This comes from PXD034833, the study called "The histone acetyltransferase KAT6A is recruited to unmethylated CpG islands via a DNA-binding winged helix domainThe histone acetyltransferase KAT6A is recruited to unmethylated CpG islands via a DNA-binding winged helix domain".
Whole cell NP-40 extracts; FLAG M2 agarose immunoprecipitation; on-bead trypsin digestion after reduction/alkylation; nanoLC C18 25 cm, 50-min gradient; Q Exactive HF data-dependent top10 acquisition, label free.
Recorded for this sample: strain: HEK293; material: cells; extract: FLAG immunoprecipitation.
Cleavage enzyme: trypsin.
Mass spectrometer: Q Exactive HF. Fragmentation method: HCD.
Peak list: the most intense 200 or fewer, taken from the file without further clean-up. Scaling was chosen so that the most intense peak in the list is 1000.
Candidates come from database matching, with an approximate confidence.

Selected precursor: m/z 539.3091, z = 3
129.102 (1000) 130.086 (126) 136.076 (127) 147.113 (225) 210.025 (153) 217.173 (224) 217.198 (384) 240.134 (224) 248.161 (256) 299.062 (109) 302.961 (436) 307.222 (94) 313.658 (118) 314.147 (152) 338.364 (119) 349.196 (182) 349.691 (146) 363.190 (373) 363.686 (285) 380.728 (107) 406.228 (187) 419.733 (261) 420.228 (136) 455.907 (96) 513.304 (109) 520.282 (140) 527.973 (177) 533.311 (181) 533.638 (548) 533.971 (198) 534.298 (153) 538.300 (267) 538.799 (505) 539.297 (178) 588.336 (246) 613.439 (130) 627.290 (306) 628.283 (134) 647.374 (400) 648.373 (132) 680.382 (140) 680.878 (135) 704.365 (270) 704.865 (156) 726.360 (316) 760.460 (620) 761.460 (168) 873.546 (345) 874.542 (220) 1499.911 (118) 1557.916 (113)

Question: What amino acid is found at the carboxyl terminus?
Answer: K, lysine.

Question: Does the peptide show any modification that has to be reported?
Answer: No reportable modification.

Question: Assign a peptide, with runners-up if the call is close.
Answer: QKYSHVILGDKVTK
Estimated confidence: near certain, 99%

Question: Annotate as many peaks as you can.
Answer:
129.102: y1-H2O
130.086: y1-NH3
136.076: immonium Y
147.113: y1
240.134: b2-NH3
248.161: y2
313.658: b5-H2O++
314.147: b5-NH3++
363.190: b6-H2O++
363.686: b6-NH3++
380.728: y7++
419.733: b7-H2O++
420.228: b3
533.311: prec-H2O+++
533.638: prec-NH3+++
533.971: prec-NH3+++ isotope
627.290: b5-NH3
647.374: y6
648.373: y6 isotope
680.382: y12++
680.878: y12++ isotope
726.360: b6-NH3
760.460: y7
761.460: y7 isotope
873.546: y8
874.542: y8 isotope

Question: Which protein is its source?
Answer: MAX gene-associated protein (MGA, Q8IWI9), residues 927 to 940.

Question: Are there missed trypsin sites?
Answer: 2 left uncut: after K2 and K11.

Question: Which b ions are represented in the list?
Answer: b3.